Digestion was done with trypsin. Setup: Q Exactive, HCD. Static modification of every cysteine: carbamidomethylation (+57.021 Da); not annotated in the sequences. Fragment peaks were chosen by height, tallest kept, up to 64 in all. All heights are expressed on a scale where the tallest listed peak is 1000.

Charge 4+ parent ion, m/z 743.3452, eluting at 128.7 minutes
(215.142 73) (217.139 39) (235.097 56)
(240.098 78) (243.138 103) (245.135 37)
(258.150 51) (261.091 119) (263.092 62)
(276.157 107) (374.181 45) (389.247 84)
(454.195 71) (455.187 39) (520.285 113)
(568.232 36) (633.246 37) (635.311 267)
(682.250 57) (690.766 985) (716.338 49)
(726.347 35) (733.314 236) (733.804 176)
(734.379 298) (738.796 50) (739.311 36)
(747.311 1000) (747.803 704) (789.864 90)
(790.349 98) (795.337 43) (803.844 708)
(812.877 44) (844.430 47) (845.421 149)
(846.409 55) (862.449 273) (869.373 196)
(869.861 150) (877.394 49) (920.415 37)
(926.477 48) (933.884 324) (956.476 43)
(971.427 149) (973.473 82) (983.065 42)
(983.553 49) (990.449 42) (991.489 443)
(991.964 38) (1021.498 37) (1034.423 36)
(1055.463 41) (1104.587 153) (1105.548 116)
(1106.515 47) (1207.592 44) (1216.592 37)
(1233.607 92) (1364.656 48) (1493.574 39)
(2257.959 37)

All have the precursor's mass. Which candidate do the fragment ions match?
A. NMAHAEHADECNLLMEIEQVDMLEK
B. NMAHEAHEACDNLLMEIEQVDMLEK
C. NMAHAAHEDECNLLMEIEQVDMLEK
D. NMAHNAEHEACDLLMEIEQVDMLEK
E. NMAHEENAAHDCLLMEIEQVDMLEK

Best fit: D
Totals of matched b and y ions: 15 for A, 16 for B, 16 for C, 18 for D and 15 for E.

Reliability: 0.99
Peak annotations: 276.157 is y2, 389.247 is y3, 520.285 is y4, 635.311 is y5, 734.379 is y6, 862.449 is y7, 991.489 is y8, 1104.587 is y9, 1233.607 is y10, 1364.656 is y11, 454.195 is b4, 568.232 is b5, 1034.423 is b9, 633.246 is b11^2, 690.766 is b12^2, 1493.574 is b13, 747.311 is b13^2, 803.844 is b14^2, 869.373 is b15^2, 933.884 is b16^2, 990.449 is b17^2, 258.150 is y2-H2O, 844.430 is y7-H2O, 845.421 is y7-NH3, 973.473 is y8-H2O, 1216.592 is y10-NH3, 682.250 is b12-NH3^2, 738.796 is b13-NH3^2, 795.337 is b14-NH3^2, 215.142 is internal EI-CO, 217.139 is internal LM-CO, 243.138 is internal EI, 245.135 is internal LM, 261.091 is internal ME